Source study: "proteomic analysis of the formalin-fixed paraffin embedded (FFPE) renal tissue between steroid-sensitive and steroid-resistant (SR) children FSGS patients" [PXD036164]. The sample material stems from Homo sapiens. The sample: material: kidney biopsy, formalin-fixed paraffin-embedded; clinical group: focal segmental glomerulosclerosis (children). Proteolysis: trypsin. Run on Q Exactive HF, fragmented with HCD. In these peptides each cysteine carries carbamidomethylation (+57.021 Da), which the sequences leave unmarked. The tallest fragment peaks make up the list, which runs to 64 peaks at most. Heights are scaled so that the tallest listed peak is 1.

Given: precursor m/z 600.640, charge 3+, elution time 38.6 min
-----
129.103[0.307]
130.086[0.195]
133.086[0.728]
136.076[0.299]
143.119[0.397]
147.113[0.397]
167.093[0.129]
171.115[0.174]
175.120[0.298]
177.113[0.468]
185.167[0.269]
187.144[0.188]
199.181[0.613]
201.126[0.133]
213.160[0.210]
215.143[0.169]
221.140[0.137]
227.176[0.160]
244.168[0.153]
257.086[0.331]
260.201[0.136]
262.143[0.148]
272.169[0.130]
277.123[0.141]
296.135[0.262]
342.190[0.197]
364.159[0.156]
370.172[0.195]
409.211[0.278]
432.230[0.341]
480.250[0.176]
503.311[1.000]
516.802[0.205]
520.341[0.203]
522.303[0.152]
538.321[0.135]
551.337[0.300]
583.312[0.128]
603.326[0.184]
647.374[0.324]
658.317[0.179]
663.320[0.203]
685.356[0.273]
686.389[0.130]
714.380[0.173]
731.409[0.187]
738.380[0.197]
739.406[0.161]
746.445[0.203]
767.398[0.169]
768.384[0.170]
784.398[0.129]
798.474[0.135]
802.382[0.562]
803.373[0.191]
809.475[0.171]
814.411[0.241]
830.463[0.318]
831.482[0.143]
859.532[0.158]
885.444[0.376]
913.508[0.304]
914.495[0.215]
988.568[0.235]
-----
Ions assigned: 147.113 [y1 +K]; 262.143 [y2 +D]; 409.211 [y3 +F]; 522.303 [y4 +L]; 685.356 [y5 +Y]; 814.411 [y6 +E]; 885.444 [y7 +A]; 432.230 [b4]; 658.317 [b6 +PE]; 802.382 [b8 +SG]; 129.103 [y1-18]; 130.086 [y1-17]; 738.380 [b8-64]; 136.076 [imm. Y]
Best hit: K(me2)M(ox)GAPESGLAEYLFDK [more likely than not]
Measured neutral mass: 1798.898 Da